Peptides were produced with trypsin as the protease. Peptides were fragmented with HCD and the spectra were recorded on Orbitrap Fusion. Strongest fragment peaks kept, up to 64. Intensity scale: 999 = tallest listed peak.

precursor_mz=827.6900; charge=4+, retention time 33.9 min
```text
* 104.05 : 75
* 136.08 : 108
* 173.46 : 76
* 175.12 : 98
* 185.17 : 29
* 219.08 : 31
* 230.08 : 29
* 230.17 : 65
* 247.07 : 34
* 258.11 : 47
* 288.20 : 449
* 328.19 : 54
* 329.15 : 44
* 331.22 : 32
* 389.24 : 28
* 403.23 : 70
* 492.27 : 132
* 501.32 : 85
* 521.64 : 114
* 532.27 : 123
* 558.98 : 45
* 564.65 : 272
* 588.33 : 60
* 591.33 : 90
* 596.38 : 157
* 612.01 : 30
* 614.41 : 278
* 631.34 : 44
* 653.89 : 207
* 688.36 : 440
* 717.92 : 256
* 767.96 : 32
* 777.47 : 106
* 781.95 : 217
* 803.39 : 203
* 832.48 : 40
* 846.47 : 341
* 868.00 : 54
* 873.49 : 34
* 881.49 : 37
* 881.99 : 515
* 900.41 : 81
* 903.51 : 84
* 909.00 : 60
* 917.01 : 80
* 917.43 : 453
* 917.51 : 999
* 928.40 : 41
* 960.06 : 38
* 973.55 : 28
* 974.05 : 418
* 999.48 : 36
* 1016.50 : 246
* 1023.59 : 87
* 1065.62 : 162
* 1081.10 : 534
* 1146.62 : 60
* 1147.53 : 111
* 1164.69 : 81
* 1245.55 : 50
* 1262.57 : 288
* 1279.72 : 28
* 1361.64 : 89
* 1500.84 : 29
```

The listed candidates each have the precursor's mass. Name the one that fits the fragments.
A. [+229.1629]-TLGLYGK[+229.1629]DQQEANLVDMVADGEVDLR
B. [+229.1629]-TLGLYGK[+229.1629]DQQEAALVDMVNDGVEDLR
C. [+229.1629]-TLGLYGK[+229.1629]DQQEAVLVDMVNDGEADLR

Answer: B, [+229.1629]-TLGLYGK[+229.1629]DQQEAALVDMVNDGVEDLR.

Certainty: 0.99
Peaks accounted for: 917.51: b13^2+; 1081.10: b16^2+; 881.99: b12^2+; 917.43: y8; 288.20: y2; 688.36: y6; 974.05: b14^2+; 846.47: b11^2+; 1262.57: y11; 614.41: b4; 717.92: b9^2+; 1016.50: y9; 781.95: b10^2+; 653.89: b8^2+; 803.39: y7; 596.38: b7^2+; 532.27: y4; 1147.53: y10; 136.08: imm(Y); 777.47: b5; 175.12: y1; 1361.64: y12; 1023.59: b15^2+; 501.32: b3; 900.41: y8-NH3; 104.05: imm(M); 403.23: y3; 230.17: intact tag; 909.00: b13-NH3^2+; 1146.62: b17^2+; 328.19: int(LVD); 1245.55: y11-NH3; 258.11: int(QE); 329.15: int(QEA); 631.34: y5; 999.48: y9-NH3; 247.07: int(DM); 873.49: b12-NH3^2+; 331.22: b1; 219.08: int(DM-CO); 230.08: int(ND)
Apparently also in the isolation window: [+229.1629]-FDVPPANLVLWR (2+), giving 492.27: b2; 591.33: b3; 1065.62: y9; 1164.69: y10; 1279.72: y11